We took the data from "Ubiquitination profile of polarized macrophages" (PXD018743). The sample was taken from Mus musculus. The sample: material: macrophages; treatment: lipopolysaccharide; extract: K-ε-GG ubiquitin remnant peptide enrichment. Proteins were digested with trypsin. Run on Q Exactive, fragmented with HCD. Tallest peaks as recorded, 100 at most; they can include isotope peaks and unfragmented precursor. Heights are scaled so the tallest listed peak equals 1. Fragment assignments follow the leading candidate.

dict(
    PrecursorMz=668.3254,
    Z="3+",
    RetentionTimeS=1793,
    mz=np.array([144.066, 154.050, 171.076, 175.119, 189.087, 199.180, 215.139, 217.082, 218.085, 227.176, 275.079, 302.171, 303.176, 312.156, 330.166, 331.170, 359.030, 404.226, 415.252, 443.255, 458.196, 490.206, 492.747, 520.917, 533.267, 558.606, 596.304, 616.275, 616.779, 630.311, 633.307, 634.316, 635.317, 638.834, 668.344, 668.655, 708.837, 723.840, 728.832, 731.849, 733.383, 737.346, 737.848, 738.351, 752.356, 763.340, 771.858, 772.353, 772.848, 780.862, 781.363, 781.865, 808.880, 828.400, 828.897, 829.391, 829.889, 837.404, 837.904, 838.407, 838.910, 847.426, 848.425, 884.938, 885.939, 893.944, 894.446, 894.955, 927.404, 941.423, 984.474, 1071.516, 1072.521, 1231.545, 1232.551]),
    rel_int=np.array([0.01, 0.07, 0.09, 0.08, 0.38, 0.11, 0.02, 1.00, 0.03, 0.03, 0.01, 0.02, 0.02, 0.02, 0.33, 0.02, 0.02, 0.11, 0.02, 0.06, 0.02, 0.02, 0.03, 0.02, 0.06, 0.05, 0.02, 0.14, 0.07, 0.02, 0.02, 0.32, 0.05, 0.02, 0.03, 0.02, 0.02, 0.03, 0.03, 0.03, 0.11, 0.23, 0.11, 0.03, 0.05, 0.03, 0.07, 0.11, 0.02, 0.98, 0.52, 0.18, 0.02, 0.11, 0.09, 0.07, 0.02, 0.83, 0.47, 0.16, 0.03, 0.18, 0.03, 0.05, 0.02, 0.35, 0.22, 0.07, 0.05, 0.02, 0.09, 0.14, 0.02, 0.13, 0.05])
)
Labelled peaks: 175.119 = y_1 +R, 404.226 = y_3 +TQ, 533.267 = y_4 +E, 634.316 = y_5 +T, 733.383 = y_6 +V, 847.426 = y_7 +N, 492.747 = y_8^2 +H, 1071.516 = y_9 +S, 1231.545 = y_10 +C(cam), 616.275 = y_10^2, 737.346 = y_11^2 +K(gg), 780.862 = y_12^2 +S, 837.404 = y_13^2 +L, 558.606 = y_13^3, 893.944 = y_14^2 +I, 596.304 = y_14^3, 217.082 = b_2 +SE, 330.166 = b_3 +I, 728.832 = y_11-NH3^2, 771.858 = y_12-H2O^2, 772.353 = y_12-NH3^2, 828.400 = y_13-H2O^2, 884.938 = y_14-H2O^2, 312.156 = b_3-H2O, 189.087 = a_2, 302.171 = a_3, 199.180 = internal IL-CO, 227.176 = internal IL, 490.206 = internal SK(gg)C(cam), 218.085 = b_2 isotope, 331.170 = b_3 isotope, 616.779 = y_10^2 isotope, 635.317 = y_5 isotope, 737.848 = y_11^2 isotope, 738.351 = y_11^2 2nd isotope, 772.848 = y_12-NH3^2 isotope, 781.363 = y_12^2 isotope, 781.865 = y_12^2 2nd isotope, 828.897 = y_13-H2O^2 isotope, 829.391 = y_13-H2O^2 2nd isotope, 829.889 = y_13-H2O^2 3rd isotope, 837.904 = y_13^2 isotope, 838.407 = y_13^2 2nd isotope, 838.910 = y_13^2 3rd isotope, 848.425 = y_7 isotope, 894.446 = y_14^2 isotope, 894.955 = y_14^2 2nd isotope, 1072.521 = y_9 isotope, 1232.551 = y_10 isotope
Proposed sequence: SEILSK(gg)C(cam)SHNVTETQR [secure]
PTMs: a diglycine remnant of ubiquitin on K6 and carbamidomethylation on C7
Elemental formula: C80H135N27O31S
Precursor mass error: +0.3 ppm
Bonds covered: 13 of 15
Species: Mus musculus
Peptide ends: one end was not made by the enzyme
Stretches of unproven order: S1-E2, T14-Q15